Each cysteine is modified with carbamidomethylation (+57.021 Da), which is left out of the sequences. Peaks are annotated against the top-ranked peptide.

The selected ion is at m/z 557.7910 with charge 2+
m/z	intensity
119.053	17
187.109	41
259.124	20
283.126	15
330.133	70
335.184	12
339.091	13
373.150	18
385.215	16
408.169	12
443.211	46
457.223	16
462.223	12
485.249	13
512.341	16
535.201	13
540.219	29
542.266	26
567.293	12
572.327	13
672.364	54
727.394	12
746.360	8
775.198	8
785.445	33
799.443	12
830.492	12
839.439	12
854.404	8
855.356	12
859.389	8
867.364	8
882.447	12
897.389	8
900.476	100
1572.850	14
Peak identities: y4 at 462.223, y6 +LP at 672.364, y7 +L at 785.445, y8 +D at 900.476, b3 +DVD at 330.133, b4 +L at 443.211, y8-H2O at 882.447, a2 at 187.109
Ranking: {"DVDLLPASER": 0.90}
Molecular formula: C47H79N13O18 | Explained intensity: 49% | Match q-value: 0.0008

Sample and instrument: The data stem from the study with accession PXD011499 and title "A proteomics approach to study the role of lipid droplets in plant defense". Material from Arabidopsis thaliana was analysed. Sample conditions: material: leaf lipid droplets. Digested with trypsin. Analysis was carried out on TripleTOF 5600.